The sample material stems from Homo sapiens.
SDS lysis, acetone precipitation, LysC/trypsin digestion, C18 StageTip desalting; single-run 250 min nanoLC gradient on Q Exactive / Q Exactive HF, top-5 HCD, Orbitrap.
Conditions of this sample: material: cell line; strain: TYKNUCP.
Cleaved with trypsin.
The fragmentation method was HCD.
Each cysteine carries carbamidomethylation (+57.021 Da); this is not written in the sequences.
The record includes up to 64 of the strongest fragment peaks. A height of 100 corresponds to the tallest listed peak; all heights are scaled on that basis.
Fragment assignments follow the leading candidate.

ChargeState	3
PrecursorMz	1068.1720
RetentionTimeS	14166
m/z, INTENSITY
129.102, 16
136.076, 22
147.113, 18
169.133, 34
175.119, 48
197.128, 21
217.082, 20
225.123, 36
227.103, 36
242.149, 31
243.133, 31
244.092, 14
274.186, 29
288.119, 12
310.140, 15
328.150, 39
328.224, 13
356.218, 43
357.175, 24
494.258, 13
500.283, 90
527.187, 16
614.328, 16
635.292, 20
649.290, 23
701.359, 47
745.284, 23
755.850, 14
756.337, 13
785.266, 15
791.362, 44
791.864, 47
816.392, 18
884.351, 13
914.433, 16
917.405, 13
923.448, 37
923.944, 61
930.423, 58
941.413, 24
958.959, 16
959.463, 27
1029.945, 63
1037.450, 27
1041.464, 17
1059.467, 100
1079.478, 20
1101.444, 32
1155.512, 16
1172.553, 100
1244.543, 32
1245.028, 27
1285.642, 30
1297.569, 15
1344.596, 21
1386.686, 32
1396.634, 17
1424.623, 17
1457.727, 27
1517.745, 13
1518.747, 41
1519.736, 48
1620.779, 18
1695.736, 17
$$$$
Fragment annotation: 1172.553 y10, 1059.467 y9, 500.283 y4, 930.423 y8, 175.119 y1, 701.359 y6, 791.864 b14²⁺ iso1, 791.362 b14²⁺, 356.218 internal-LIE, 225.123 b2-NH3, 227.103 internal-PE, 169.133 internal-PV-CO, 1386.686 y12, 1101.444 b9, 243.133 internal-IE, 242.149 b2, 1285.642 y11, 274.186 y2, 1457.727 y13, 941.413 b8, 357.175 b3, 649.290 b11²⁺, 745.284 internal-PKDDEC, 136.076 Y immonium, 197.128 internal-PV, 1620.779 y14, 816.392 y7, 1041.464 y9-H2O, 1396.634 b12, 1155.512 y10-NH3, 614.328 y5, 1297.569 b11, 755.850 b13²⁺, 244.092 internal-QD, 328.224 internal-TLI
Peptide: LQDPKDDECPVVNAYATLIENDSNPEVR isolated at M+1, 0.90
Mods: only the fixed ones
Elemental formula: C135H213N37O51S
Backbone bonds with an ion: 20 of 27
Protein match: Condensin complex subunit 3 (NCAPG, Q9BPX3)
Position in protein: 169-196
Observed mass: 3201.494 Da (M+1 peak)